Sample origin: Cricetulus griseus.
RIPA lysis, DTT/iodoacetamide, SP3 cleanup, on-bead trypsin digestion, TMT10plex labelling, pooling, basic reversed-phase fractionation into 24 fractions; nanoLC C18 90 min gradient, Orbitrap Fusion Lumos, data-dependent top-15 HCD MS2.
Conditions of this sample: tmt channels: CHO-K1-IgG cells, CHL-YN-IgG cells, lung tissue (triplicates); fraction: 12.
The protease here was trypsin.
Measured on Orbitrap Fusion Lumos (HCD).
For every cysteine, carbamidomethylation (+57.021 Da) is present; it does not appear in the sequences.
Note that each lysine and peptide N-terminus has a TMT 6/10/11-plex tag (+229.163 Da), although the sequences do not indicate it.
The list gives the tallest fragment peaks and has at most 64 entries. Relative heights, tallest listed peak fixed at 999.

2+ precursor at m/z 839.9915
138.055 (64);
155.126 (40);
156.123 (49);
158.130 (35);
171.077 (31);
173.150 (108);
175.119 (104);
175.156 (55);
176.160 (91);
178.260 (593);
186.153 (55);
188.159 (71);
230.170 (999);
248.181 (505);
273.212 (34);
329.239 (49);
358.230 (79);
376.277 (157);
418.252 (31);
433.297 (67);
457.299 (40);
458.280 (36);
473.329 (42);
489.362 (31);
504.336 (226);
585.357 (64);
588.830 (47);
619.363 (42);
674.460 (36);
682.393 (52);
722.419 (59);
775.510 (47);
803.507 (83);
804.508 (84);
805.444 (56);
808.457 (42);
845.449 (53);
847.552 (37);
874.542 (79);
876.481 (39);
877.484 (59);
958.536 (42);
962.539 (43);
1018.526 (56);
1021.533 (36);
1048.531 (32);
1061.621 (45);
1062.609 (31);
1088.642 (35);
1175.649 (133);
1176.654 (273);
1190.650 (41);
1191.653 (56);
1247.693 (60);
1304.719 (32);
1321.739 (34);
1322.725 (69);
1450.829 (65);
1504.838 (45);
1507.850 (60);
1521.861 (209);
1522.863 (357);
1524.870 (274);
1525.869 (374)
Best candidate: SKEAWDAGK
Conf.: 90%
Could also be: nothing close
Modified residues: only the fixed ones; Calculated mass: 1677.9659 Da; Error: +1.5 ppm; Intensity explained: 30%; Backbone bonds with an ion: 7 of 8; Protein match: Acetyl-CoA acetyltransferase, mitochondrial (Acat1, G3I0C8); Observed mass: 1677.968 Da; Residues the ladder does not order: S1-K2
Annotation:
* 376.277 = y1
* 433.297 = y2
* 504.336 = y3
* 619.363 = y4
* 805.444 = y5
* 876.481 = y6
* 674.460 = b2
* 803.507 = b3
* 874.542 = b4
* 1175.649 = b6
* 775.510 = a3
* 230.170 = whole tag
* 804.508 = b3 isotope